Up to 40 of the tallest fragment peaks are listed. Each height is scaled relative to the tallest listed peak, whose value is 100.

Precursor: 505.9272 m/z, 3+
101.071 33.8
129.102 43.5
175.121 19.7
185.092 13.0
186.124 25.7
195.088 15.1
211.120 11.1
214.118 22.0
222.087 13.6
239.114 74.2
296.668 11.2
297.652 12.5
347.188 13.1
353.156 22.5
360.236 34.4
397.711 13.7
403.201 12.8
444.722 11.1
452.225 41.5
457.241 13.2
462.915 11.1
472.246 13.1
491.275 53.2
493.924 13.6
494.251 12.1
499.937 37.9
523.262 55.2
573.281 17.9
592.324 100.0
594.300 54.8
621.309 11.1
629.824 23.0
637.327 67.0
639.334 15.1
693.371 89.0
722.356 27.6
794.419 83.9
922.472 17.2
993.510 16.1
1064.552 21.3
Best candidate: THNVAAQTTTMGKR (prob. 99%)
Elemental formula: C61H106N22O21S
Theoretical neutral mass: 1514.7624 Da
Error: -1.7 ppm
Matched intensity: 75%
Bonds covered: 12 of 13
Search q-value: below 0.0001
Protein: Adenylosuccinate lyase (Amuc_1941, B2UNN8)
Species: Akkermansia muciniphila
Stretches of unproven order: G12-K13
Peak annotations: 592.32 = y(5)+, 693.37 = y(6)+, 794.42 = y(7)+, 239.11 = b(2)+, 523.26 = b(5)+, 594.30 = b(6)+, 491.28 = y(4)+, 452.23 = b(4)+, 360.24 = y(3)+, 101.07 = immonium Q, 722.36 = b(7)+, 186.12 = GK internal, 353.16 = b(3)+, 214.12 = NV internal, 1064.55 = y(10)+, 175.12 = y(1)+, 922.47 = y(8)+, 993.51 = y(9)+, 639.33 = y(12)++, 397.71 = y(7)++, 347.19 = y(6)++, 472.25 = y(13)+++, 403.20 = b(8)-H2O++, 297.65 = b(6)++, 296.67 = y(5)++, 211.12 = a(2)+

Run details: The sample was taken from Akkermansia muciniphila ATCC BAA-835. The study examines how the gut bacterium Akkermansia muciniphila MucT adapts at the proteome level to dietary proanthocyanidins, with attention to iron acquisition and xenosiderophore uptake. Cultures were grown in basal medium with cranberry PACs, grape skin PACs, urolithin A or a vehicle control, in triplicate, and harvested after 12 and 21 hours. Sample details: strain: MucT (ATCC BAA-835); material: cells; medium: basal medium; treatment: vehicle control; time: 21 h. Enzyme: trypsin. Instrument: Orbitrap Exploris 480, HCD.